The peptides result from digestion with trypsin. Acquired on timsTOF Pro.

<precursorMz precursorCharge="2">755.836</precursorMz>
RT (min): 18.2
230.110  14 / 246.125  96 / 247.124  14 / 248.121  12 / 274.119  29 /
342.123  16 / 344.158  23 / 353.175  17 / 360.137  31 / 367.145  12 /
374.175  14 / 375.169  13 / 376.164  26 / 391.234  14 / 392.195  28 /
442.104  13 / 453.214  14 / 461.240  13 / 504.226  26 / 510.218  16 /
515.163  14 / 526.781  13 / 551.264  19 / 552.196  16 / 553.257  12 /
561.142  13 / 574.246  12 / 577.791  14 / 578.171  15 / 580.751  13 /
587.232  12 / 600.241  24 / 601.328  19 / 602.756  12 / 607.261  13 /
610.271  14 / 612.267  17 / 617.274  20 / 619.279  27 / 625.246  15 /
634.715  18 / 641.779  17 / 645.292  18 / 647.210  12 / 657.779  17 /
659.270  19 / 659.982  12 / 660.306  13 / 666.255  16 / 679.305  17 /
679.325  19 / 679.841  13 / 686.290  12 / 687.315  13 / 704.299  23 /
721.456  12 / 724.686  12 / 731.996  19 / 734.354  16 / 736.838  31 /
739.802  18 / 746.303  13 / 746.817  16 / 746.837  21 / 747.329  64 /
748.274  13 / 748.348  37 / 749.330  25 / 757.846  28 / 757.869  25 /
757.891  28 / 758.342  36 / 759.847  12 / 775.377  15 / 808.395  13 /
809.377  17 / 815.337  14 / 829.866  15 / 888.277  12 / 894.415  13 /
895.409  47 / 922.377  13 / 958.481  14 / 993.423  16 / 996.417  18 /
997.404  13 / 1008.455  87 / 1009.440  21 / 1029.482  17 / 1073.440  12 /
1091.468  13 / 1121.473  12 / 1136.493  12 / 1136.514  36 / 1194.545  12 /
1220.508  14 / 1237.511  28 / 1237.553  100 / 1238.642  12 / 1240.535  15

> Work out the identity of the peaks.
391.234 y3 +MLK, 551.264 y4 +C(cam), 679.325 y5 +Q, 894.415 y7 +SQ, 1008.455 y8 +N, 1136.514 y9 +Q, 1237.553 y10 +T, 619.279 y10^2+, 274.119 b2 +C(cam)I, 375.169 b3 +T, 617.274 b5 +QN, 704.299 b6 +S, 1220.508 y10-NH3, 610.271 y10-H2O^2+, 600.241 b5-NH3, 686.290 b6-H2O, 815.337 b7-NH3, 246.125 a2, 746.837 precursor-H2O^2+, 747.329 precursor-NH3^2+

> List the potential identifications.
C(cam)ITQNSQQC(cam)MLK
Confidence: almost certain, 99%

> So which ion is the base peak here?
The annotation at m/z 1237.553 is y10, which stands for the last 10 residues (TQNSQQCMLK), charge 1+.